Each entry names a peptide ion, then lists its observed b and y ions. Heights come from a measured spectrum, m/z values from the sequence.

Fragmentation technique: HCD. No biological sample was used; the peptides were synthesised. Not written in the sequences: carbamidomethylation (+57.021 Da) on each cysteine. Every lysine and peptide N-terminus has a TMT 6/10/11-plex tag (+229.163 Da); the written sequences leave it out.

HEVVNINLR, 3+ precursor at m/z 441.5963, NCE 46
175.12[33] <y1>;184.12[17] <b1 2+>;248.64[13] <b2 2+>;288.20[7] <y2>;298.17[4] <b3 2+>;
367.23[100] <b1>;402.25[12] <y3>;496.27[76] <b2>;515.33[8] <y4>;595.34[13] <b3>;
629.37[13] <y5>;728.44[6] <y6>

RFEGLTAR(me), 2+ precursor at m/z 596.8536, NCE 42
189.13[100] <y1>;260.17[6] <y2>;360.21[5] <b4 2+>;361.22[3] <y3>;386.27[19] <b1>;
416.75[6] <b5 2+>;467.27[8] <b6 2+>;502.79[4] <b7 2+>;531.32[20] <y5>;533.34[2] <b2>;
660.37[7] <y6>;662.38[7] <b3>;719.40[6] <b4>;807.44[18] <y7>;933.54[9] <b6>;
1004.57[6] <b7>

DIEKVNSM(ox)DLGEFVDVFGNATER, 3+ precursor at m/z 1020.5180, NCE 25
175.12[17] <y1>;345.20[11] <b1>;472.79[6] <b4 2+>;522.33[17] <b5 2+>;579.35[11] <b6 2+>;
587.32[6] <b3>;622.87[6] <b7 2+>;647.31[22] <y6>;696.38[11] <b8 2+>;753.90[100] <b9 2+>;
794.38[28] <y7>;810.44[50] <b10 2+>;838.95[17] <b11 2+>;893.45[56] <y8>;903.47[50] <b12 2+>;
977.01[39] <b13 2+>;1008.47[44] <y9>;1026.54[39] <b14 2+>;1084.05[83] <b15 2+>;1107.54[22] <y10>;
1133.59[33] <b16 2+>;1207.12[22] <b17 2+>;1237.12[11] <y20 2+>;1254.61[28] <y11>;1358.18[11] <y22 2+>;
1383.65[6] <y12>;1440.68[22] <y13>;1443.22[11] <b22 2+>;1553.76[28] <y14>

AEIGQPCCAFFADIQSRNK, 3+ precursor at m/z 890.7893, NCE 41
301.21[33] <b1>;323.71[2] <y3 2+>;367.23[2] <y4 2+>;376.28[14] <y1>;430.25[97] <b2>;
431.26[14] <y5 2+>;487.80[41] <y6 2+>;490.32[15] <y2>;543.33[35] <b3>;545.31[4] <y7 2+>;
600.36[45] <b4>;646.42[2] <y3>;654.37[5] <y9 2+>;727.90[6] <y10 2+>;728.41[100] <b5>;
733.45[5] <y4>;861.51[6] <y5>;923.45[3] <y13 2+>;971.98[9] <y14 2+>;974.59[21] <y6>;
985.50[5] <b7>;1064.52[2] <y16 2+>;1089.62[7] <y7>;1160.66[8] <y8>;1216.57[4] <b9>;
1307.73[9] <y9>;1454.80[5] <y10>;1525.83[4] <y11>

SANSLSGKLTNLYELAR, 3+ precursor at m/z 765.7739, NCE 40
175.12[59] <y1>;246.16[7] <y2>;317.20[23] <b1>;359.24[24] <y3>;388.24[13] <b2>;
488.28[7] <y4>;502.28[17] <b3>;589.31[29] <b4>;602.36[23] <b8 2+>;651.35[8] <y5>;
658.90[10] <b9 2+>;702.40[20] <b5>;709.42[8] <b10 2+>;725.43[2] <y10 2+>;753.95[5] <y11 2+>;
764.43[10] <y6>;766.45[100] <b11 2+>;789.43[10] <b6>;797.46[7] <y12 2+>;822.99[18] <b12 2+>;
846.45[6] <b7>;854.00[5] <y13 2+>;878.47[11] <y7>;897.52[3] <y14 2+>;904.52[10] <b13 2+>;
954.54[5] <y15 2+>;969.04[13] <b14 2+>;979.52[19] <y8>;990.06[5] <y16 2+>;1025.58[4] <b15 2+>;
1061.10[13] <b16 2+>;1092.60[14] <y9>;1203.71[2] <b8>;1506.88[2] <y11>;1593.92[4] <y12>

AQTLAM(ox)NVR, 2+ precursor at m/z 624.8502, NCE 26
175.12[100] <y1>;301.21[66] <b1>;429.27[35] <b2>;530.31[21] <b3>;606.30[20] <y5>;
643.40[35] <b4>;714.43[39] <b5>;719.39[17] <y6>;820.43[27] <y7>;861.47[21] <b6>;
948.49[65] <y8>;975.51[37] <b7>;1074.58[51] <b8>

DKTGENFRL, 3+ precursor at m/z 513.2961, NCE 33
132.10[9] <y1>;288.20[3] <y2>;345.20[25] <b1>;351.73[15] <b2 2+>;402.26[18] <b3 2+>;
430.77[12] <b4 2+>;435.27[5] <y3>;495.29[67] <b5 2+>;549.31[18] <y4>;552.31[100] <b6 2+>;
597.35[39] <y8 2+>;625.84[44] <b7 2+>;735.38[7] <y6>;836.43[6] <y7>

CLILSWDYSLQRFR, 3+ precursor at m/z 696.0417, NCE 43
175.12[48] <y1>;303.68[3] <y4 2+>;322.19[32] <y2>;390.20[76] <b1>;403.74[7] <y6 2+>;
478.29[3] <y3>;485.27[74] <y7 2+>;503.28[100] <b2>;542.78[3] <y8 2+>;606.35[3] <y4>;
616.37[81] <b3>;729.45[37] <b4>;806.46[4] <y6>;816.49[22] <b5>;848.96[5] <y13 2+>;
969.53[9] <y7>;1117.59[10] <b7>